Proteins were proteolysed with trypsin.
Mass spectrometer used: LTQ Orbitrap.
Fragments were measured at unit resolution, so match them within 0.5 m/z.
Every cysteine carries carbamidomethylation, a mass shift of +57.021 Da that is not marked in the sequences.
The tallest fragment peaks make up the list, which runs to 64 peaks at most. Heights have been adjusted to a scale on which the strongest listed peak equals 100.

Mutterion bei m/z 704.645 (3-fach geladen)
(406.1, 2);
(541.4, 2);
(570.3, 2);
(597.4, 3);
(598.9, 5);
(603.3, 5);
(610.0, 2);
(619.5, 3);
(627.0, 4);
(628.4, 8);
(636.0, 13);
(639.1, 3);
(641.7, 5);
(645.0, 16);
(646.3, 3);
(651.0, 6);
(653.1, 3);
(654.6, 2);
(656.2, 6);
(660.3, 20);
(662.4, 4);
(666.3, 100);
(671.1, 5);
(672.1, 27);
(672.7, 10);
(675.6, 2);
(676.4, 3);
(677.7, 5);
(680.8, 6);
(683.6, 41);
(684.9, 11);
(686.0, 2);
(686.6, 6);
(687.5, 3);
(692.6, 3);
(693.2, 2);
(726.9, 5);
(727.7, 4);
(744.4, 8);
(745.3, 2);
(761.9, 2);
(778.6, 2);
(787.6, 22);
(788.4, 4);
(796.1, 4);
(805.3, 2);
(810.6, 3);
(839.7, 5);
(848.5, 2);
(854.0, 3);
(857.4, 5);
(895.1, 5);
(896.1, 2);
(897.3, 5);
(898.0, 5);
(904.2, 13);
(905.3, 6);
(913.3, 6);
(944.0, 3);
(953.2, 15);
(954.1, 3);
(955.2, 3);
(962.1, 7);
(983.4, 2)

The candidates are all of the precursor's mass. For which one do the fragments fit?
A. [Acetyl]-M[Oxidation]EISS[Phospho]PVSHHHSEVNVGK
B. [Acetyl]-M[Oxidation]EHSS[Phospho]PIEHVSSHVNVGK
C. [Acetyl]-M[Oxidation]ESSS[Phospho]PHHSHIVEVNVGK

C fits best.

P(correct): 0.85
Close rivals: [Acetyl]-M[Oxidation]ESS[Phospho]SPHHSHIVEVNVGK | 0.15
Assignments (first sequence):
ion	m/z
p-H3PO4^3	672.1
b5	660.3
y17-H2O^2 or y17-NH3^2	953.2
b11-H3PO4^2	636.0
b11^2	684.9
y7	744.4
y8	857.4
y7 13C	745.3
b3	406.1